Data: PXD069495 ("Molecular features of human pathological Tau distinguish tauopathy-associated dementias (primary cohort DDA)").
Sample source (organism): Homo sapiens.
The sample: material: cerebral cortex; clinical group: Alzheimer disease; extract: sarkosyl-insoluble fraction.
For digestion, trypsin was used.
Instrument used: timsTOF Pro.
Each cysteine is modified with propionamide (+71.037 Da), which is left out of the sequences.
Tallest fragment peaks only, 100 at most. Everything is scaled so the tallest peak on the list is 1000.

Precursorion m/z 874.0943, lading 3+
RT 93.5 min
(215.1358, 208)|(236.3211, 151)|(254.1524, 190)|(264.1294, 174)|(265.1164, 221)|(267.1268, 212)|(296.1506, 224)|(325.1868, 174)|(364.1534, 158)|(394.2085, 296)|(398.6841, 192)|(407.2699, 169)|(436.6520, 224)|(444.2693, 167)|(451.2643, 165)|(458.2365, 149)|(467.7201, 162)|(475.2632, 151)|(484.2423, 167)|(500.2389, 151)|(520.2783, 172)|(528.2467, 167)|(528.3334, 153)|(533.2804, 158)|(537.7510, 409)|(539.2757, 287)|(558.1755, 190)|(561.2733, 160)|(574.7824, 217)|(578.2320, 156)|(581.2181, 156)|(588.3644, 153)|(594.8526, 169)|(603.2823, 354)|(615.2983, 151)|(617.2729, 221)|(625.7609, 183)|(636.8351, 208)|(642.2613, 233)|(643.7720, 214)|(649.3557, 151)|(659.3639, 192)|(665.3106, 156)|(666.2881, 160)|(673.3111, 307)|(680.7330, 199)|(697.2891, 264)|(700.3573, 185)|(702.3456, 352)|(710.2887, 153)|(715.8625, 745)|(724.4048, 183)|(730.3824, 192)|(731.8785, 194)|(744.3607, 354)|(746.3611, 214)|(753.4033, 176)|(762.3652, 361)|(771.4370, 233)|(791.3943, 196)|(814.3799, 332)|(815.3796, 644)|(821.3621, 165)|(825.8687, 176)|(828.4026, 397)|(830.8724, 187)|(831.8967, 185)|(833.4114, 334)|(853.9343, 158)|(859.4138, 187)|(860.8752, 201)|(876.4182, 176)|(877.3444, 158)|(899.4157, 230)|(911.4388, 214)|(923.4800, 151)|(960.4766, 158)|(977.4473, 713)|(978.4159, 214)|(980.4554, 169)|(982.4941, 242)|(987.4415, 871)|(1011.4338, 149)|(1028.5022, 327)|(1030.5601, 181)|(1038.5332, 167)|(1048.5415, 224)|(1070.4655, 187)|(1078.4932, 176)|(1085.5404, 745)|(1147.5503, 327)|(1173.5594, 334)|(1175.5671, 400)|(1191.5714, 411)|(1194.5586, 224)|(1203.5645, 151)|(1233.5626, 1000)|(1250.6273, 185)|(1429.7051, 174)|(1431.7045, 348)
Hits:
1. TIPLGGDCTVYPVFVNEAAYYEK [90%]
Modifications: only the fixed ones | Monoisotopic mass: 2619.2567 Da | Taxon: Homo sapiens | Observed mass: 2619.261 Da | Residues whose order the peaks leave open: T1-I2, P3-C8, T9-V10, P12-V13, F14-V15, N16-E17, A19-K23
Annotated peaks: 215.1358 [b2]; 325.1868 [internal PLGG]; 407.2699 [b4-H2O]; 673.3111 [y5]; 744.3607 [y6]; 828.4026 [b8]; 911.4388 [b9-H2O]; 987.4415 [y8]; 1028.5022 [b10]; 1173.5594 [b11-H2O]; 1191.5714 [b11]; 1194.5586 [y21-H2O++]; 1203.5645 [y21++]; 1233.5626 [y10]; 1429.7051 [y12]